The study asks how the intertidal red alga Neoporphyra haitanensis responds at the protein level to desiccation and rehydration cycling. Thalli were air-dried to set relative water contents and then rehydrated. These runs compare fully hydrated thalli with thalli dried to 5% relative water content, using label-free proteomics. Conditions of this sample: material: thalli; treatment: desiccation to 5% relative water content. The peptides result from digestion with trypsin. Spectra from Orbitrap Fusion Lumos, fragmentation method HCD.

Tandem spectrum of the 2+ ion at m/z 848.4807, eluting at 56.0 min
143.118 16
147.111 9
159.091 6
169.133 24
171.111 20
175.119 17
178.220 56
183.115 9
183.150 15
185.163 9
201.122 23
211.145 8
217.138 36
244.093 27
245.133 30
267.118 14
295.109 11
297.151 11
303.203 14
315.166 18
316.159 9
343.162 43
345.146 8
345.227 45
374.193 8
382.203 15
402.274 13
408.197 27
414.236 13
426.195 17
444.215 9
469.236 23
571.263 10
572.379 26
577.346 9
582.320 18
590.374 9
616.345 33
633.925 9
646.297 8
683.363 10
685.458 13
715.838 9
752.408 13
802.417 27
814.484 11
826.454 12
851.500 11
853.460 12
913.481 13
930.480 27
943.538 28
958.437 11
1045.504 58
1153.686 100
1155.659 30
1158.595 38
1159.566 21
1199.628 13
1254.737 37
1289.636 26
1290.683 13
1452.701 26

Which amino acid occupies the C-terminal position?
K, lysine.

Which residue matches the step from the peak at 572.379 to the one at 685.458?
The match is leucine or isoleucine (L/I): gap 113.079, residue mass 113.084.

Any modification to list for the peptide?
None to report.

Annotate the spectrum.
147.111 → y1 +K
303.203 → y3 +GV
402.274 → y4 +V
572.379 → y6 +GL
685.458 → y7 +I
943.538 → y9 +EE
1153.686 → y11 +PI
577.346 → y11^2
1254.737 → y12 +T
171.111 → b2 +VA
343.162 → b4 +GD
143.118 → a2
315.166 → a4
244.093 → internal AGD

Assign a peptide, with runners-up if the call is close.
VAGDVTPIEEIGLVGVK [99%]

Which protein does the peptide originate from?
Allophycocyanin alpha chain (apcA, P59856, Pyropia yezoensis), residues 97 to 113; it is shared, with other genes numbering 1.

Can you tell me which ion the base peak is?
The peak at m/z 1153.686 comes from y11, that is, the last 11 residues (PIEEIGLVGVK), charge 1+.

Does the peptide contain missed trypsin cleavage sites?
Missed cleavages: none.

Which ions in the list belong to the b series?
b2 and b4.